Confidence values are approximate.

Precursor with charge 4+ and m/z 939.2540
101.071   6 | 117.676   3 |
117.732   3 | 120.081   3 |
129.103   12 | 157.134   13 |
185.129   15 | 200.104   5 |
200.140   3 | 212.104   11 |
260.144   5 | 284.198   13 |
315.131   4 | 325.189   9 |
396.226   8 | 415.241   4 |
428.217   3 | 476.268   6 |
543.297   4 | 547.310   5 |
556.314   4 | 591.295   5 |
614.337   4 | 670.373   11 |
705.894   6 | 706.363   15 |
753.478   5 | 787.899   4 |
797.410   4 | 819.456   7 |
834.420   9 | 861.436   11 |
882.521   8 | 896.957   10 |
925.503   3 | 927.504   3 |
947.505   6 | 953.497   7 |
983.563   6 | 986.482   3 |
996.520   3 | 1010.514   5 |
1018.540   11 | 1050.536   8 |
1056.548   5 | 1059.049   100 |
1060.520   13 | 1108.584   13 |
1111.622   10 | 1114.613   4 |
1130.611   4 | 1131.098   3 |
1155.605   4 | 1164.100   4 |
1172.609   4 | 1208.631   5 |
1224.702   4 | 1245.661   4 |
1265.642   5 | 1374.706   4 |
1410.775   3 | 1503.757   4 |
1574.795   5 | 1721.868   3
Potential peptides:
1) ALVMKPIETQLDAQVPNLAFAEENIAIKDDLMGR [confident, 99%]
Modified residues: none
Explained intensity: 85%
Backbone bonds with an ion: 25 of 33
Source protein: Pyruvate:ferredoxin oxidoreductase (poR, Q726T1)
Residues: 760-793
Organism: Nitratidesulfovibrio vulgaris
Measured neutral mass: 3752.987 Da
Fragment matches: 476.268: y4 | 591.295: y5 | 834.420: y7 | 947.505: y8 | 1018.540: y9 | 1245.661: y11 | 1374.706: y12 | 1503.757: y13 | 1574.795: y14 | 787.899: y14++ | 1721.868: y15 | 861.436: y15++ | 896.957: y16++ | 953.497: y17++ | 1010.514: y18++ | 1059.049: y19++ | 706.363: y19+++ | 1108.584: y20++ | 1172.609: y21++ | 1265.642: y23++ | 185.129: b2 | 284.198: b3 | 415.241: b4 | 753.478: b7 | 882.521: b8 | 983.563: b9 | 1111.622: b10 | 556.314: b10++ | 1224.702: b11 | 670.373: b12++ | 1410.775: b13 | 705.894: b13++ | 819.456: b15++ | 1114.613: y10-NH3 | 614.337: y11-H2O++ | 1050.536: y19-NH3++ | 1164.100: y21-NH3++ | 547.310: b10-H2O++ | 157.134: a2 | 200.104: internal AQ | 212.104: internal PN | 260.144: internal MK | 315.131: internal DAQ | 325.189: internal QVP | 396.226: internal AQVP | 428.217: internal QLDA | 543.297: internal PNLAF | 101.071: Q immonium | 120.081: F immonium

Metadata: The study covers Nitratidesulfovibrio vulgaris str. Hildenborough and Methanococcus maripaludis S2. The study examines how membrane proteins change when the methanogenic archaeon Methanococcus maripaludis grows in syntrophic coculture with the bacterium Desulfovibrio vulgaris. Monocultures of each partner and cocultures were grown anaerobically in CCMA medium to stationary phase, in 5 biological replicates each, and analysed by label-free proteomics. The sample: material: whole cells; medium: CCMA medium, anaerobic, 37 °C; time: stationary phase. The protease here was trypsin. The instrument was Orbitrap Exploris 480, and the fragmentation method was HCD.